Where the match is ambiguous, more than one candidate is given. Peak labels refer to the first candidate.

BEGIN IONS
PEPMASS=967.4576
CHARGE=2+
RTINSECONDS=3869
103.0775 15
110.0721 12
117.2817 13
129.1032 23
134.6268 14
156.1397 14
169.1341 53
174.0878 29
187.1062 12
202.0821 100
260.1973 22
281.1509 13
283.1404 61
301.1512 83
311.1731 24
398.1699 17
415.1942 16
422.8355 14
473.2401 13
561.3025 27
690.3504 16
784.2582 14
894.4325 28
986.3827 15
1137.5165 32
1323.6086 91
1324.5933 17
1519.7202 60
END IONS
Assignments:
y1-H2O: 129.1032
a2: 174.0878
internal SV: 187.1062
b2: 202.0821
y2: 260.1973
b3-H2O: 283.1404
b3: 301.1512
internal VNP: 311.1731
b4-NH3: 398.1699
b4: 415.1942
y4: 561.3025
y5: 690.3504
y7: 894.4325
y9: 1137.5165
y10: 1323.6086
y12: 1519.7202
Interpretation: NSVNPVWNEGFEWDLK
How sure: very strong
Mods: none; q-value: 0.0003; Source protein: Dysferlin (DYSF, O75923); Location: 40-55; Protein's organism: Homo sapiens; Observed mass: 1932.901 Da; Order not fixed by the main ion series: N1-S2, P5-V6, N8-E9, G10-F11, W13-D14, L15-K16

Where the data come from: Organism: Homo sapiens. The sample: run type: fraction series; material: kidney cortex biopsy, pooled; fraction: gel slice 04. Digestion was done with trypsin. Acquisition was done on Q Exactive HF.